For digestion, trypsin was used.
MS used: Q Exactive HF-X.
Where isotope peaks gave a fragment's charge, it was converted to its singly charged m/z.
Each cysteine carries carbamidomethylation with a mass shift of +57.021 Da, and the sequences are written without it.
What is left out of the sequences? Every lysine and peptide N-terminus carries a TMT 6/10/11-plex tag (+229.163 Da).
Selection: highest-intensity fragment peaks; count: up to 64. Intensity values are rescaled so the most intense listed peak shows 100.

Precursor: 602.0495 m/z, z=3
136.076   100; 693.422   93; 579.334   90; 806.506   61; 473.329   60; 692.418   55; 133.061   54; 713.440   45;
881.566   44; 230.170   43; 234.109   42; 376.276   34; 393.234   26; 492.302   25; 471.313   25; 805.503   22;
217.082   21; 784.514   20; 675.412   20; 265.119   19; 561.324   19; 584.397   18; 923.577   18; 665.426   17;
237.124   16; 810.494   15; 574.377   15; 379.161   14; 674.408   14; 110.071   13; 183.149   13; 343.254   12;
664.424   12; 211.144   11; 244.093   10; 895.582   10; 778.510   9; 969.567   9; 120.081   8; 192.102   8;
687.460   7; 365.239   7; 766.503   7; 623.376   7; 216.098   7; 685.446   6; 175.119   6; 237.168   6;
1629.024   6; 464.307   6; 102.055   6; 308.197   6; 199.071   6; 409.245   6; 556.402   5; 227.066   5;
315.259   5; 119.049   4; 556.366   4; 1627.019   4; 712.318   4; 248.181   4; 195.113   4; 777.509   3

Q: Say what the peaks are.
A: 376.276: y1 +K, 473.329: y2 +P, 237.168: y2²⁺, 574.377: y3 +T, 687.460: y4 +L, 784.514: y5 +P, 881.566: y6 +P, 343.254: b1 +I, 471.313: b2 +Q, 584.397: b3 +L, 713.440: b4 +E, 810.494: b5 +P, 923.577: b6 +L, 556.366: y3-H2O, 766.503: y5-H2O, 315.259: a1, 556.402: a3, 685.446: a4, 895.582: a6, 308.197: internal-PLP, 409.245: internal-PPLT, 102.055: imm(E), 230.170: whole tag

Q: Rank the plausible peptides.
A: IQLEPLPPLTPK - 0.99